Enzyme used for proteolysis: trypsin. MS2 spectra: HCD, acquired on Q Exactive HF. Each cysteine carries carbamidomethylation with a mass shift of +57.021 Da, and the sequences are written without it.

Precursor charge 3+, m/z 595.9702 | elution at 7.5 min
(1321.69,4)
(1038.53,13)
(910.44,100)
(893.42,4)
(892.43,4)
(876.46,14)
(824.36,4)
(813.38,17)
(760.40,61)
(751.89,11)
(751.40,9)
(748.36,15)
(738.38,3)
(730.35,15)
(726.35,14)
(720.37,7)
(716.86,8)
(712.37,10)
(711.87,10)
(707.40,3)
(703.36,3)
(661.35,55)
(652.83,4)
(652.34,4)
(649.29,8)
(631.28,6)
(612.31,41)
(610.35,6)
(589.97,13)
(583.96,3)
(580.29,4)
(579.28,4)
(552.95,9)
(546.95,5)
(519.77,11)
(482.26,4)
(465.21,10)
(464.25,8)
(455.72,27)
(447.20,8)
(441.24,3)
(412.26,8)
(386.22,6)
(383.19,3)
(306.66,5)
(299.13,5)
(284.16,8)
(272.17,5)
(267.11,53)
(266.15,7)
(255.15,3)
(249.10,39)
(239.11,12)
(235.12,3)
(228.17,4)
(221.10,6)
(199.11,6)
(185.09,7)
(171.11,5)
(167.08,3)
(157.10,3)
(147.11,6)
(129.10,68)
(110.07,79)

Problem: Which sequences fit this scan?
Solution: (ac)-SHPTPSVKPSNPENPR - 0.99

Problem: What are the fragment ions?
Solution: y8 910.44; Imm-H 110.07; y14^2+ 760.40; y12^2+ 661.35; b2 267.11; y5 612.31; b2-H2O 249.10; y8^2+ 455.72; y7 813.38; b7-H2O 730.35; b7 748.36; y6 726.35; b8 876.46; y9 1038.53; precursor-H2O^3+ 589.97; a2 239.11; y9^2+ 519.77; y14-NH3^2+ 751.89; b4 465.21; y13^2+ M+1 712.37; y13^2+ 711.87; y15^3+ 552.95; y14-H2O^2+ 751.40; b6 649.29; b4-H2O 447.20; int. PSVK 412.26; int. PSV 284.16; int. PSV-H2O 266.15; a7 720.37; int. PS 185.09; y3 386.22; int. PT 199.11; b6-H2O 631.28; int. PTPSVK 610.35; int. PT-CO 171.11; y2 272.17; int. PSN 299.13; y5^2+ 306.66; y8-NH3 893.42; y12 1321.69; int. VK 228.17; y12-NH3^2+ 652.83; y8-H2O 892.43; b11-NH3^2+ 579.28; int. PTPSV 482.26; y12-H2O^2+ 652.34; int. PTPS 383.19; int. PS-CO 157.10; y13-NH3^2+ 703.36; int. HP 235.12; int. PS-H2O 167.08; y2-NH3 255.15